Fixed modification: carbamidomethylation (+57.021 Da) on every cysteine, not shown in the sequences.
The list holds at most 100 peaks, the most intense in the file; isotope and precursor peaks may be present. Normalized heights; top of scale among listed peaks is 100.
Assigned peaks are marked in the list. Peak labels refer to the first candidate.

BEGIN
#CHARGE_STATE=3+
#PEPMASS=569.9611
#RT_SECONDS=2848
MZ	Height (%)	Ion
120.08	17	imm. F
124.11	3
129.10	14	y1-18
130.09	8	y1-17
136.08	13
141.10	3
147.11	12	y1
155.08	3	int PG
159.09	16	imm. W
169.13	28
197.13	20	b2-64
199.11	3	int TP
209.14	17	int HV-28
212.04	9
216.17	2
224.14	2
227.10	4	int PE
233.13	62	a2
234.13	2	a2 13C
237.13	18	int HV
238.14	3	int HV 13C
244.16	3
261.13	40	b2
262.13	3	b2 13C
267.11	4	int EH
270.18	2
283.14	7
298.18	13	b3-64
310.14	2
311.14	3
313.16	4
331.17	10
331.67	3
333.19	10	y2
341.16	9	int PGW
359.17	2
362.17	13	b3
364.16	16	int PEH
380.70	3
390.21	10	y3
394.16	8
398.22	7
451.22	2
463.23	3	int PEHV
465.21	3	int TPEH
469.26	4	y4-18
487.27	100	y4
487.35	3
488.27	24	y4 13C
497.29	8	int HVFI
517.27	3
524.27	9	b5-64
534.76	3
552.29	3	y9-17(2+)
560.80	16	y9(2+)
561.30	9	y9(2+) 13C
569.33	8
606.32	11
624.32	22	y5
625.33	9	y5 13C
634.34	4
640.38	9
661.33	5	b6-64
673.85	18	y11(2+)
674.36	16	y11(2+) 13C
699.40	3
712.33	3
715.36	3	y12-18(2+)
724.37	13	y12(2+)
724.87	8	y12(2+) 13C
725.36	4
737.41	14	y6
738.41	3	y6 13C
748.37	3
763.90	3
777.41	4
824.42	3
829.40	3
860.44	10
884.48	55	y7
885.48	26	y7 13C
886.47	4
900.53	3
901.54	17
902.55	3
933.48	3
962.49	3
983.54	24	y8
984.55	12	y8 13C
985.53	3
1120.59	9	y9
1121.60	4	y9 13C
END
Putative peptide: M[Oxidation]LTPEHVFIHPGWK, probability 99%
Elemental formula: C81H118N20O19S
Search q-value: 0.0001
Taxon: Homo sapiens
Observed mass: 1706.861 Da
Residues the ladder does not order: M1-L2, P4-E5

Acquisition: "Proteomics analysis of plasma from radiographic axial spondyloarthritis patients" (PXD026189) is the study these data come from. This sample is of Homo sapiens origin. Experimental condition: material: depleted plasma; time: baseline; treatment: none (pre-treatment); clinical group: axial spondyloarthritis, responder. Digested with trypsin. Spectra were acquired on Q Exactive HF.